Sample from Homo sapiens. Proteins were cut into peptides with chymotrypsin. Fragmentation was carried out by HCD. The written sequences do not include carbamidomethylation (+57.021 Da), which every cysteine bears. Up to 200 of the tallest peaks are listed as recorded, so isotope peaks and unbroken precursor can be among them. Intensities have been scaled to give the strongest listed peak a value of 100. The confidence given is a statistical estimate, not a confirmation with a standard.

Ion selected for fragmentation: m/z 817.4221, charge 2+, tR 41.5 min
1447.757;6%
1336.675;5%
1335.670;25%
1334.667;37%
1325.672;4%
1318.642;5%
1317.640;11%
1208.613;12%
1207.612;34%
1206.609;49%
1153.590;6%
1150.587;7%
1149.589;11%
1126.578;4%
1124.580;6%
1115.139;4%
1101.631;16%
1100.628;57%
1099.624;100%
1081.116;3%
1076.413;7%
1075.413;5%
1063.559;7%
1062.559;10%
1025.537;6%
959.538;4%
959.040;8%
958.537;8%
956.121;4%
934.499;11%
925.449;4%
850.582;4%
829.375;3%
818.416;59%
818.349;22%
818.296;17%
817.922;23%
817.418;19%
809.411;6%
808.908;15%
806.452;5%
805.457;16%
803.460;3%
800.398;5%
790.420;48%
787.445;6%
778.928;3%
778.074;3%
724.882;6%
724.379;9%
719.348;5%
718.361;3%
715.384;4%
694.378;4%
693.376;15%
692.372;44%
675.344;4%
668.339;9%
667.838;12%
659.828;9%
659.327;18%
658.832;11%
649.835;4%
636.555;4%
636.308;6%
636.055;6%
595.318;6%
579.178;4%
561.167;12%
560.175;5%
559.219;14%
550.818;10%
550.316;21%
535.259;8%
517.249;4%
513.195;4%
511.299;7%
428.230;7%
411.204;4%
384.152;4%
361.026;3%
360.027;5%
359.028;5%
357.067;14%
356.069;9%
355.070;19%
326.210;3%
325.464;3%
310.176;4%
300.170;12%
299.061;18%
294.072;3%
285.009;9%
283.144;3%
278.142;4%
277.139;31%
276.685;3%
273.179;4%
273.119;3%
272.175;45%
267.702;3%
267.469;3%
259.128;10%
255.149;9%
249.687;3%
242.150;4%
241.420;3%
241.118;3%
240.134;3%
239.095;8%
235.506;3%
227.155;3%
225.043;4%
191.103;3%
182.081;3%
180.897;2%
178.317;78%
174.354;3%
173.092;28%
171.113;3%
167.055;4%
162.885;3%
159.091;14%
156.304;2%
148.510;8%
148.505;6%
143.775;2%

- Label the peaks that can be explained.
  W immonium (159.091) | y1 (182.081) | a2 (272.175) | int(QGS) (273.119) | a2 iso1 (273.179) | b2 (300.170) | y2 (310.176) | b3-NH3 (411.204) | b3 (428.230) | int(PREK) (511.299) | y4 (595.318) | y11-H2O++ (658.832) | y11-NH3++ (659.327) | y11-NH3++ iso1 (659.828) | y11++ (667.838) | y11++ iso1 (668.339) | y5-NH3 (675.344) | y5 (692.372) | y5 iso1 (693.376) | y5 iso2 (694.378) | y12++ (724.379) | y12++ iso1 (724.882) | y6-H2O (787.445) | y6 (805.457) | p-NH3++ (808.908) | p-NH3++ iso1 (809.411) | p++ (817.418) | p++ iso1 (817.922) | b7 (829.375) | b8-NH3 (925.449) | y7 (934.499) | y8 (1062.559) | y8 iso1 (1063.559) | y9 (1149.589) | y9 iso1 (1150.587) | y10 (1206.609) | y10 iso1 (1207.612) | y10 iso2 (1208.613) | y11-NH3 (1317.640) | y11-NH3 iso1 (1318.642) | y11 (1334.667) | y11 iso1 (1335.670) | y11 iso2 (1336.675) | y12 (1447.757)

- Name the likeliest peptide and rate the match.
  #1 WLQGSQELPREKY: 99%

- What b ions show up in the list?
  b2, b3 and b7.

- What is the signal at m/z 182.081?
  The ion y1 accounts for m/z 182.081: the last residue (Y), charge 1+.